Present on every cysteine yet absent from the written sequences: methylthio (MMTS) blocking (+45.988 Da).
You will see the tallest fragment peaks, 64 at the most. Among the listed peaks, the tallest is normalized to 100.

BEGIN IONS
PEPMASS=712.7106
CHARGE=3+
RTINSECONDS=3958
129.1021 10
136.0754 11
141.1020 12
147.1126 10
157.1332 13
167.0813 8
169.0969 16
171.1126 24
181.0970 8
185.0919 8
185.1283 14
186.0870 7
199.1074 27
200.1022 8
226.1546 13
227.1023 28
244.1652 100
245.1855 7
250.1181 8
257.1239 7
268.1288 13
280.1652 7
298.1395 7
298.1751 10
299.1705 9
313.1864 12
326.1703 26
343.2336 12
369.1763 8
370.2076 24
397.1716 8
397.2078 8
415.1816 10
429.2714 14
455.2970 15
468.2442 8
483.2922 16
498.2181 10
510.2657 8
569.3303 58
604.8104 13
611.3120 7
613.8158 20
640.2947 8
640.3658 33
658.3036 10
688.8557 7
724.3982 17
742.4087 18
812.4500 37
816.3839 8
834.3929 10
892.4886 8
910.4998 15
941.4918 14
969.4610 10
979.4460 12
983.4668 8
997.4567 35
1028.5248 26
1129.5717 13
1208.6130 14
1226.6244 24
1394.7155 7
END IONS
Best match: LAQGISATPAPTSETAAPEVPK
Probability: 99%
Elemental formula: C93H154N24O33
From protein: Ribosomal protein L19 (AXG93_1062s1260, A0A176W4P0)
Taxon: Marchantia polymorpha
Fragment annotation:
y(1)-H2O	129.1021
internal-PA-CO	141.1020
y(1)	147.1126
a(2)	157.1332
internal-PA	169.0969
internal-GI	171.1126
internal-TP-H2O	181.0970
b(2)	185.1283
internal-QG	186.0870
internal-TP	199.1074
internal-AQ	200.1022
y(2)-H2O	226.1546
internal-PE	227.1023
y(2)	244.1652
internal-AQG	257.1239
internal-APE	298.1395
internal-QGI	299.1705
b(3)	313.1864
internal-PEV	326.1703
y(3)	343.2336
internal-AAPE	369.1763
b(4)	370.2076
internal-APEV	397.2078
internal-PTSE	415.1816
a(5)	455.2970
b(5)	483.2922
y(5)	569.3303
y(12)-H2O 2+	604.8104
y(12) 2+	613.8158
y(6)	640.3658
y(14)-H2O 2+	688.8557
b(8)-H2O	724.3982
b(8)	742.4087
y(8)	812.4500
b(10)-H2O	892.4886
b(10)	910.4998
y(9)	941.4918
y(10)	1028.5248
y(11)	1129.5717
y(12)-H2O	1208.6130
y(12)	1226.6244
y(14)	1394.7155

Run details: The sample was sourced from Marchantia polymorpha. The protein sample was treated with trypsin for digestion. Acquisition details: instrument Orbitrap Exploris 480, fragmentation HCD.